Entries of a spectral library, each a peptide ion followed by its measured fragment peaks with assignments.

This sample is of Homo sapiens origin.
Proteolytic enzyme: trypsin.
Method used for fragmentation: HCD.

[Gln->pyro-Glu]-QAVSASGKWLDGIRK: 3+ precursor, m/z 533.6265
72.082[100] (imm(V))
659.368[60] (y12(2+))
580.333[40] (y10(2+))
86.097[35] (imm(L/I))
129.102[32] (y1-H2O)
123.117[30]
202.108[28]
473.320[27] (y4)
120.081[26]
284.684[26]
615.852[23] (y11(2+))
254.150[22] (a3)
351.167[20] (b4-H2O)
588.348[18] (y5)
70.066[14]
84.081[13] (imm(K-NH3))
536.820[13] (y9(2+))
526.327[12]
184.134[12]
284.187[12]
131.081[12] (int SA-CO)
701.429[11] (y6)
887.511[11] (y7)
325.724[11]
233.164[11]
186.124[10] (int GK)
485.284[10]
273.156[10] (int SGK)
426.274[9]
282.146[9] (b3)
384.737[9]
159.077[9] (int SA)
81.071[8]
378.912[8]
369.178[8] (b4)
201.124[7]
567.364[7]
678.855[7]
261.161[7]
159.113[7] (int VS-CO)
485.591[6]
425.780[6]
159.091[6] (imm(W))
422.206[6] (b5-H2O)
595.321[5]
147.113[4] (y1)
155.082[4] (a2)
237.164[4] (y4(2+))
722.474[3]
143.094[3]
406.264[3]
650.861[3] (y12-NH3(2+))
183.077[3] (b2)
439.914[3] (y12(3+))
426.023[3]
334.727[3]
245.151[3]
173.129[3]
685.393[3]
169.098[3] (int VS-H2O)
187.108[3] (int VS)
571.831[3]
459.235[3] (int SGKW)
551.805[3]
Estimated probability: 99%